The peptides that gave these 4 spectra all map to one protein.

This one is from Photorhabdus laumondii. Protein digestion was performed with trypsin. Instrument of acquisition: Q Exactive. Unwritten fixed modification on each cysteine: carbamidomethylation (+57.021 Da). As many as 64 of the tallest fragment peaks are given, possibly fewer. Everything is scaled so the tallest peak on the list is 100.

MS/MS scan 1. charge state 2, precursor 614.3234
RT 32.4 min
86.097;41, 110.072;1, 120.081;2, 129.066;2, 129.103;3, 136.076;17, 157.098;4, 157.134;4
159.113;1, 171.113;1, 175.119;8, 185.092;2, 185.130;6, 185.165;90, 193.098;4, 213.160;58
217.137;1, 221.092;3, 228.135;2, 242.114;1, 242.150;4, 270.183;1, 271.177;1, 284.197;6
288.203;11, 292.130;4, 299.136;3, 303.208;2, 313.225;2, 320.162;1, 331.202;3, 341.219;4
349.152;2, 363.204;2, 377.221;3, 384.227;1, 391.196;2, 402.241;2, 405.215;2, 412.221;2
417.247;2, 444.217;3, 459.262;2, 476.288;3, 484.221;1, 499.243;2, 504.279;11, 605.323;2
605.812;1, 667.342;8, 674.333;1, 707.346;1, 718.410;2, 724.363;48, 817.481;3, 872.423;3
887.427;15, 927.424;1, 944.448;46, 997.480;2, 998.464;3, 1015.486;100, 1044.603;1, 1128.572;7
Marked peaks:
y1 +R 175.12
y2 +I 288.20
y3 +E 417.25
y5 +YS 667.34
y7 +YG 887.43
y7++ 444.22
y8 +G 944.45
y9 +A 1015.49
y10 +L 1128.57
b2 +VL 213.16
b3 +A 284.20
b4 +G 341.22
b5 +Y 504.28
b7 +GY 724.36
y2-NH3 271.18
y8-NH3 927.42
y9-H2O 997.48
y9-NH3 998.46
y9-H2O++ 499.24
a2 185.17
a4 313.23
a5 476.29
precursor-H2O++ 605.32
precursor-NH3++ 605.81
AG internal 129.07
LA-CO internal 157.13
LA internal 185.13
GY-CO internal 193.10
GY internal 221.09
LAG internal 242.15
AGY internal 292.13
AGYG internal 349.15
LAGY internal 405.22
imm L/I 86.10
imm Y 136.08
Leading candidate: VLAGYGYSEIR, probability 99%

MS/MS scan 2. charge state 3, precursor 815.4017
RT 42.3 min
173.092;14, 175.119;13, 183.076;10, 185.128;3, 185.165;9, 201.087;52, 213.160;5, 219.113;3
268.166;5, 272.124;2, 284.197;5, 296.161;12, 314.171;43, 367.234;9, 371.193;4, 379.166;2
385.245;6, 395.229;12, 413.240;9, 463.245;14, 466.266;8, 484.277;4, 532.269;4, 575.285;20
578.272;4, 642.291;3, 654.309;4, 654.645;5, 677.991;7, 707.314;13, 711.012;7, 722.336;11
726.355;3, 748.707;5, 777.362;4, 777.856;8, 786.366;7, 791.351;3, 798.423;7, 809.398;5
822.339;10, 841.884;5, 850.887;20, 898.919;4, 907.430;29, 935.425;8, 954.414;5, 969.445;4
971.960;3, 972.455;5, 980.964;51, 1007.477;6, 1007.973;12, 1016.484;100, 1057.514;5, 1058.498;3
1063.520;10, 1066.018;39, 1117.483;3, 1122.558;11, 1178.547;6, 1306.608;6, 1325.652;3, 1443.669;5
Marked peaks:
y1 +R 175.12
y3 +CK 463.25
y4 +D 578.27
y5 +E 707.31
y6 +D 822.34
y7 +L 935.43
y8 +K 1063.52
y8++ 532.27
y9 +D 1178.55
y10 +Q 1306.61
y11 +H 1443.67
y11++ 722.34
y12++ +Q 786.37
y13++ +E 850.89
y14++ +L 907.43
y15++ +F 980.96
y16++ +A 1016.48
y17++ +V 1066.02
y17+++ 711.01
y18++ +L 1122.56
y18+++ 748.71
b2 +EA 201.09
b3 +L 314.17
b4 +V 413.24
b5 +A 484.28
y12-H2O++ 777.36
y12-NH3++ 777.86
y13-H2O++ 841.88
y14-NH3++ 898.92
y15-H2O++ 971.96
y15-NH3++ 972.46
y16-H2O++ 1007.48
y16-NH3++ 1007.97
b2-H2O 183.08
b3-H2O 296.16
b4-H2O 395.23
b5-H2O 466.27
a2 173.09
a4 385.25
precursor-H2O+++ 809.40
AL internal 185.13
LV-CO internal 185.17
LV internal 213.16
AF internal 219.11
ALV internal 284.20
LEQ internal 371.19
Leading candidate: EALVAFLEQHQDKLDEDCKR, probability 99%

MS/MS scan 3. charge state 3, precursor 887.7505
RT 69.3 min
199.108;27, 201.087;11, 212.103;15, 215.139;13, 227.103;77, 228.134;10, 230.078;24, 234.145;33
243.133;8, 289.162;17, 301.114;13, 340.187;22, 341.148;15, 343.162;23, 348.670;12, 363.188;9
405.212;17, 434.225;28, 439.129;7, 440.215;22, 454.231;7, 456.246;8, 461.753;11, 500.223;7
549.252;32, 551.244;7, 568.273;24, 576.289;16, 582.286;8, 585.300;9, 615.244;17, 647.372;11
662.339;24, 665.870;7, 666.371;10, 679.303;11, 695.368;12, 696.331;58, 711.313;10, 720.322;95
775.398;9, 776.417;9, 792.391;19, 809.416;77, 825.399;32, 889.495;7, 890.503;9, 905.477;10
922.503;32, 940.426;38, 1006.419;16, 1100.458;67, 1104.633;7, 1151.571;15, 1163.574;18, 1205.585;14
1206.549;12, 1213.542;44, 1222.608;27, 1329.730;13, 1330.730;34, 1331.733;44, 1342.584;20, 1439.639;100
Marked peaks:
y2 +SK 234.15
y3 +E 363.19
y4 +A 434.23
y5 +D 549.25
y6 +L 662.34
y7 +Y 825.40
y8 +D 940.43
y9 +C 1100.46
y10 +L 1213.54
y11 +E 1342.58
y12 +P 1439.64
y12++ 720.32
b2 +NP 212.10
b3 +E 341.15
b4 +V 440.22
b5 +Q 568.27
b6 +Q 696.33
b7 +L 809.42
b8 +L 922.50
b10 +ND 1151.57
b11 +A 1222.61
y12-H2O++ 711.31
b5-NH3 551.24
b6-NH3 679.30
b7-NH3 792.39
b8-NH3 905.48
b11-NH3 1205.59
PE-CO internal 199.11
AE internal 201.09
EL-CO internal 215.14
PE internal 227.10
VQ internal 228.13
ND internal 230.08
EL internal 243.13
NDA internal 301.11
PEL internal 340.19
LND internal 343.16
CDY internal 439.13
PEVQ internal 454.23
LLND internal 456.25
PELC internal 500.22
PEVQQ internal 582.29
PELCD internal 615.24
PEVQQL internal 695.37
Leading candidate: NPEVQQLLNDAPELCDYLDAESK, probability 99%

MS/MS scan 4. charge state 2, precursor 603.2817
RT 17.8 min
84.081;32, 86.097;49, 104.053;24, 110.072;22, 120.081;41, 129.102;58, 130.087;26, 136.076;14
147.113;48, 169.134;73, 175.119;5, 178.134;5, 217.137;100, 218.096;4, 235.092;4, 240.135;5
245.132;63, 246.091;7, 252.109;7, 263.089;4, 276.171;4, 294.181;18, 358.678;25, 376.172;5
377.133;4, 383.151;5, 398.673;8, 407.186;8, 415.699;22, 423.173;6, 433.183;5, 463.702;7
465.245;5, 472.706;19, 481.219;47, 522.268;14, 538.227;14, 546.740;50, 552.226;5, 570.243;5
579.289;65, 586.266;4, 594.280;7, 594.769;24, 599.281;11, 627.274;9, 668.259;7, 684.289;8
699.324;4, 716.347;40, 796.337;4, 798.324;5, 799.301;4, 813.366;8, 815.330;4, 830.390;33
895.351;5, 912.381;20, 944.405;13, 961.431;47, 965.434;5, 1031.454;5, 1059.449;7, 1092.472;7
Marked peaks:
y1 +K 147.11
y2 +F 294.18
y4 +GN 465.25
y5 +G 522.27
y6 +G 579.29
y7 +H 716.35
y7++ 358.68
y8 +N 830.39
y8++ 415.70
y9 +M 961.43
y9++ 481.22
y10 +M 1092.47
y10++ 546.74
b2 +LM 245.13
b3 +M 376.17
b5 +NH 627.27
b6 +G 684.29
b9 +GGN 912.38
b10 +F 1059.45
y1-H2O 129.10
y1-NH3 130.09
y2-H2O 276.17
y7-NH3 699.32
y8-NH3 813.37
y8-NH3++ 407.19
y9-NH3 944.41
y9-NH3++ 472.71
y10-NH3++ 538.23
b9-NH3 895.35
a2 217.14
a5 599.28
a10 1031.45
precursor-H2O++ 594.28
precursor-NH3++ 594.77
MN-CO internal 218.10
MM-CO internal 235.09
MN internal 246.09
NH internal 252.11
MM internal 263.09
MMN internal 377.13
MNH internal 383.15
imm K-NH3 84.08
imm L/I 86.10
imm M 104.05
imm H 110.07
imm F 120.08
Leading candidate: LMMNHGGGNFK, probability 99%

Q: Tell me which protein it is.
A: Histidine--tRNA ligase (hisS, Q7N705).

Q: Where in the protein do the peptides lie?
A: VLAGYGYSEIR (32-42), EALVAFLEQHQDKLDEDCKR (179-198), NPEVQQLLNDAPELCDYLDAESK (212-234), LMMNHGGGNFK (361-371).

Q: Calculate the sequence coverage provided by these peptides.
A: Coverage by residue: 65 of 425 (15%).